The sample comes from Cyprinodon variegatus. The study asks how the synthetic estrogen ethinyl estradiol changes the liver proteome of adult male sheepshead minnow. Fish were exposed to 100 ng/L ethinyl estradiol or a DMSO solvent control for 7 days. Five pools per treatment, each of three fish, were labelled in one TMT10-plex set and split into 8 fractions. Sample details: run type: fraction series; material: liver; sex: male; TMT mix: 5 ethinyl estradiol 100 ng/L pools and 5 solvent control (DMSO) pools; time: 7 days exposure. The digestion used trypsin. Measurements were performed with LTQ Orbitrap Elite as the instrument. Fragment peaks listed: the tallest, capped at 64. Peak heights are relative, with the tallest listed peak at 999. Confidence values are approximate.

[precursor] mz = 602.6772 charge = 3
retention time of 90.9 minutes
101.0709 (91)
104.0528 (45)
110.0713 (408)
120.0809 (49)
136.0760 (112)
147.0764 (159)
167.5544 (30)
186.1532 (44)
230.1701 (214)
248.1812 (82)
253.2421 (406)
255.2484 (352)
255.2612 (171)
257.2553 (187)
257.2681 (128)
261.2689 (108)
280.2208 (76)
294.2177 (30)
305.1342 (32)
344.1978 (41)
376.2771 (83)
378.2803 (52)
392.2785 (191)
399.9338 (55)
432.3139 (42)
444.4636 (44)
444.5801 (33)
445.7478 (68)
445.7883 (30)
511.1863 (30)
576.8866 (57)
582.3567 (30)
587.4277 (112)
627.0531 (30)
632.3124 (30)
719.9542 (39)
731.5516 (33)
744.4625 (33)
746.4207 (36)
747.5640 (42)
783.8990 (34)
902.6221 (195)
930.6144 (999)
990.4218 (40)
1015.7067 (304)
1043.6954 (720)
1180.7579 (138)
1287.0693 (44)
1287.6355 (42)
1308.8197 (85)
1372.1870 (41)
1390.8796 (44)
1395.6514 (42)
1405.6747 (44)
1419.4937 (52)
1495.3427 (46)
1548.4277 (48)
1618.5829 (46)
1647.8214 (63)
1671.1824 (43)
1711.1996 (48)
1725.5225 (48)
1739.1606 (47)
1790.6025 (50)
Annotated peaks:
- imm Q, 101.0709
- imm M, 104.0528
- imm H, 110.0713
- imm F, 120.0809
- imm Y, 136.0760
- y_1, 147.0764
- whole tag, 230.1701
- b_1^2, 294.2177
- internal PVF, 344.1978
- b_3^2, 392.2785
- b_1, 587.4277
- a_4, 902.6221
- b_4, 930.6144
- a_5, 1015.7067
- b_5, 1043.6954
- b_6, 1180.7579
- b_7, 1308.8197
Best candidate: (+229.16)-K(+229.16)PVFIHQGYMQ
Match probability: 95%
Alternatives: n/a
Modified residues: a TMT 6/10/11-plex tag on the N-terminus and a TMT 6/10/11-plex tag on K1
Chemical formula: C79[13C]8H134N18[15N]2O19S
Calculated monoisotopic mass: 1805.0064 Da
Precursor mass error: +1.9 ppm
Share of listed intensity explained: 55%
Bond coverage: 7 of 10
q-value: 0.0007
Termini: one end was not made by the enzyme
Order not shown by the fragments: P2-V3, G8-M10